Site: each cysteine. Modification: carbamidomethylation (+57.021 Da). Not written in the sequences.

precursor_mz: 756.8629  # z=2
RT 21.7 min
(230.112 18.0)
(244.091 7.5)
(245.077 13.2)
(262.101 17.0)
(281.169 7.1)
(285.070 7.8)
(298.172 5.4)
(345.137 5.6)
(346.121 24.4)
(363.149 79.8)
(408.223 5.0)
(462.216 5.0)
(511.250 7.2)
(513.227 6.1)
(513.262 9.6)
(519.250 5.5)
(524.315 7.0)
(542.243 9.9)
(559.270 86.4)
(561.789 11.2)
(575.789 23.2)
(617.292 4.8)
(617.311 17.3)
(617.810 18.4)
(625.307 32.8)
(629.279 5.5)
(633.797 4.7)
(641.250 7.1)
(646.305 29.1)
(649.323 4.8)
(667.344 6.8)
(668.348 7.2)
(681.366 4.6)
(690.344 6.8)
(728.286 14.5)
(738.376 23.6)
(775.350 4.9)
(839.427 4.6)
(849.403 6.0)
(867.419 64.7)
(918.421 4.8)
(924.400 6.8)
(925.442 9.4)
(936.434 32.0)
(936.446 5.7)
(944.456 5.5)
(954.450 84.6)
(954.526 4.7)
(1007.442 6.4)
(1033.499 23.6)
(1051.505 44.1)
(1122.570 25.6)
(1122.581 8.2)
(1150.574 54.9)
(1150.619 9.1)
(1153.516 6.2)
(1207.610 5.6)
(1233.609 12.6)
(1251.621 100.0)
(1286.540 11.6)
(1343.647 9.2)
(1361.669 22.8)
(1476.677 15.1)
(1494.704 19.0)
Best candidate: IISTHDAESPVTQD - confident, 99%
Mods: none
Calculated monoisotopic mass: 1511.7104 Da
Mass error: +0.6 ppm
Protein: Superoxide dismutase (CCNA_03672, A0A0H3CDZ7)
Peptide ends: one end was not made by the enzyme
Peak labels: 1251.621 = b12, 559.270 = y5, 954.450 = b9, 363.149 = y3, 867.419 = b8, 1150.574 = b11, 1051.505 = b10, 646.305 = y6, 346.121 = y3-NH3, 738.376 = b7, 1033.499 = b10-H2O, 575.789 = b11²⁺, 1361.669 = b13-H2O, 617.810 = b12-H2O²⁺+i, 230.112 = int TQ, 617.311 = b12-H2O²⁺, 262.101 = y2, 245.077 = y2-NH3, 1233.609 = b12-H2O, 1286.540 = y12, 542.243 = y5-NH3, 1122.581 = a11, 244.091 = y2-H2O, 667.344 = b6, 690.344 = b13²⁺, 849.403 = b8-H2O, 936.446 = b9-H2O, 345.137 = y3-H2O, 629.279 = y6-NH3, 462.216 = y4, 775.350 = y7, 649.323 = b6-H2O, 839.427 = a8

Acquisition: Species sampled: Caulobacter vibrioides NA1000. Conditions of this sample: strain: NA1000; medium: PYE. The proteins were cleaved with trypsin. Tandem mass spectra were obtained on timsTOF Pro.